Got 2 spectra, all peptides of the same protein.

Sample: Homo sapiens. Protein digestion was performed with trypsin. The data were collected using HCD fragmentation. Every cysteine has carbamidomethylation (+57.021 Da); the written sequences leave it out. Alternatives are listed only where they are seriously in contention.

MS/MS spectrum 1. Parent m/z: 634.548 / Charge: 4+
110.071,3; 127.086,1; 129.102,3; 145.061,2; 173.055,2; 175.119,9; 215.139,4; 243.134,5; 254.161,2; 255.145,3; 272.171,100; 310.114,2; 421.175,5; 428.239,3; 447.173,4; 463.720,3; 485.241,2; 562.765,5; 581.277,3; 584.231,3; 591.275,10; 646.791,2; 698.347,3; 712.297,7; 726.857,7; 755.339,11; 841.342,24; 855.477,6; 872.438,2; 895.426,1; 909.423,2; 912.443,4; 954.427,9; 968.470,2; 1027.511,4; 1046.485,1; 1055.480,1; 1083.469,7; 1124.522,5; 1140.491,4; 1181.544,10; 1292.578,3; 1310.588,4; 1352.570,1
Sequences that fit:
- DGGGRGPDELEGPDSKLHHGHDPR, confident, 99%
Peak assignments: 175.119: y1, 272.171: y2, 581.277: y5, 698.347: y12²⁺, 726.857: y13²⁺, 912.443: y16²⁺, 173.055: b2, 712.297: b8, 841.342: b9, 421.175: b9²⁺, 954.427: b10, 1083.469: b11, 1140.491: b12, 1352.570: b14, 909.423: b18²⁺, 755.339: b22³⁺, 254.161: y2-H2O, 255.145: y2-NH3, 145.061: a2, 1055.480: a11, 215.139: int. EL-CO, 243.134: int. EL, 310.114: int. GHD, 447.173: int. HGHD, 110.071: imm. H

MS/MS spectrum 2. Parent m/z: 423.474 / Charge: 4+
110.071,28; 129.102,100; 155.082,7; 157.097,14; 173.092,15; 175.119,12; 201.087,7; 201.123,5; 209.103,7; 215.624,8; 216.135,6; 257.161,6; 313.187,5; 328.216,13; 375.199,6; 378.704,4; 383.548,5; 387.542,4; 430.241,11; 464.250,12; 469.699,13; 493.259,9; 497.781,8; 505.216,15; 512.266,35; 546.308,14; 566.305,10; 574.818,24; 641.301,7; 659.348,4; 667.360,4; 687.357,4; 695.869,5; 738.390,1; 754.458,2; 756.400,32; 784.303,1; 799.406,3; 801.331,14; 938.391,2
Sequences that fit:
- GVGSGGQGPPPPRRESR, confident, 99%
Peak assignments: 175.119: y1, 497.781: y8²⁺, 546.308: y9²⁺, 574.818: y10²⁺, 383.548: y10³⁺, 667.360: y12²⁺, 695.869: y13²⁺, 464.250: y13³⁺, 493.259: y14³⁺, 512.266: y15³⁺, 157.097: b2, 566.305: y10-NH3²⁺, 687.357: y13-NH3²⁺, 129.102: a2, 155.082: int. GP

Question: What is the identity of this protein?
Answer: Protein PRRC2A (PRRC2A, P48634).